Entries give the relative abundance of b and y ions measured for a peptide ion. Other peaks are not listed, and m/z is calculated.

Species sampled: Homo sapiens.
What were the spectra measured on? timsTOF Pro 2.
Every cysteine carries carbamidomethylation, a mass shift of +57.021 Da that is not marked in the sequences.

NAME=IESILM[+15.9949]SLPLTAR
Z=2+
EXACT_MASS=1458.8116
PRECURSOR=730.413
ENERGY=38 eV
#M/Z | RA | assignment
243.134 | 999 | b2
330.166 | 709 | b3
443.250 | 595 | b4
460.288 | 823 | y4
557.341 | 916 | y5
670.425 | 419 | y6
703.370 | 476 | b6
757.457 | 792 | y7
790.401 | 471 | b7
903.486 | 673 | b8
904.492 | 802 | y8
1017.576 | 818 | y9
1130.660 | 647 | y10
1217.692 | 409 | y11

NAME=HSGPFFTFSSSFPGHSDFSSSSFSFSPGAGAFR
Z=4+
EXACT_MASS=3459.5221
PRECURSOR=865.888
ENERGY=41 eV
#M/Z | RA | assignment
578.305 | 826 | y6
675.357 | 999 | y7
762.389 | 961 | y8
909.458 | 691 | y9
921.425 | 488 | b8
1143.558 | 826 | y11
1233.027 | 608 | b23 2+

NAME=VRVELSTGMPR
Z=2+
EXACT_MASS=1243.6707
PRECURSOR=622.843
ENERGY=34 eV
#M/Z | RA | assignment
460.234 | 392 | y4
648.313 | 427 | y6
761.397 | 678 | y7
842.473 | 304 | b8
890.440 | 999 | y8
973.514 | 497 | b9
989.508 | 269 | y9
1070.566 | 167 | b10

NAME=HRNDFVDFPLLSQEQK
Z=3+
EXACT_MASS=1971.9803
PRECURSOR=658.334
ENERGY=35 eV
#M/Z | RA | assignment
545.301 | 958 | y9 2+
652.348 | 493 | y11 2+
783.396 | 513 | y13 2+
840.417 | 999 | y14 2+
918.468 | 800 | y15 2+
942.525 | 486 | y8
1204.621 | 958 | y10

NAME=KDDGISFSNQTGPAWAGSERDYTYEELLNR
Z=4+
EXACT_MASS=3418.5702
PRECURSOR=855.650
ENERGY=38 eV
#M/Z | RA | assignment
515.330 | 482 | y4
529.262 | 343 | b5
546.751 | 856 | b10 2+
597.275 | 419 | b11 2+
616.294 | 455 | b6
625.786 | 999 | b12 2+
644.373 | 343 | y5
763.362 | 89 | b7
773.415 | 482 | y6
800.884 | 553 | y12 2+
802.871 | 758 | b15 2+
844.400 | 705 | y13 2+
872.910 | 593 | y14 2+
908.429 | 660 | y15 2+
964.437 | 330 | b9
1001.469 | 651 | y16 2+
1036.987 | 419 | y17 2+
1037.526 | 178 | y8
1085.514 | 664 | y18 2+
1092.496 | 624 | b10
1110.501 | 508 | b21 2+
1114.024 | 602 | y19 2+
1164.548 | 571 | y20 2+
1192.033 | 839 | b22 2+
1193.543 | 450 | b11
1228.578 | 598 | y21 2+
1250.565 | 290 | b12
1418.655 | 281 | b14

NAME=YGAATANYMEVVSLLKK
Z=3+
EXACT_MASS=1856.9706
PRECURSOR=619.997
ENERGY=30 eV
#M/Z | RA | assignment
221.092 | 40 | b2
292.129 | 584 | b3
501.376 | 387 | y4
588.408 | 129 | y5
605.349 | 310 | y10 2+
687.476 | 278 | y6
697.889 | 528 | y12 2+
748.413 | 552 | y13 2+
783.932 | 491 | y14 2+
786.545 | 423 | y7
812.357 | 234 | b8
819.450 | 999 | y15 2+
847.961 | 838 | y16 2+
915.587 | 620 | y8
1046.628 | 475 | y9
1072.440 | 443 | b10
1209.691 | 242 | y10
1394.771 | 443 | y12

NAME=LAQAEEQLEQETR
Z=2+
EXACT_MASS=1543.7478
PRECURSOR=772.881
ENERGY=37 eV
#M/Z | RA | assignment
276.167 | 524 | y2
313.187 | 788 | b3
384.224 | 465 | b4
405.209 | 539 | y3
513.267 | 411 | b5
533.268 | 999 | y4
642.309 | 543 | b6
662.310 | 612 | y5
770.368 | 676 | b7
775.394 | 407 | y6
883.452 | 480 | b8
903.453 | 485 | y7
1032.496 | 436 | y8
1161.538 | 764 | y9
1232.575 | 274 | y10
1360.634 | 573 | y11
1431.671 | 367 | y12

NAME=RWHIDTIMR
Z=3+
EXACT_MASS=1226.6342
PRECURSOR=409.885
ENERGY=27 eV
#M/Z | RA | assignment
306.159 | 262 | y2
405.206 | 246 | b6 2+
419.243 | 392 | y3
443.234 | 364 | y7 2+
480.247 | 999 | b3
520.291 | 460 | y4
635.318 | 617 | y5
708.358 | 189 | b5
748.402 | 241 | y6
809.405 | 196 | b6

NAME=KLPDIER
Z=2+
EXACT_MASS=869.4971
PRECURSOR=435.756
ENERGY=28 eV
#M/Z | RA | assignment
242.186 | 197 | b2
304.162 | 387 | y2
417.246 | 404 | y3
532.273 | 233 | y4
629.325 | 999 | y5
742.409 | 175 | y6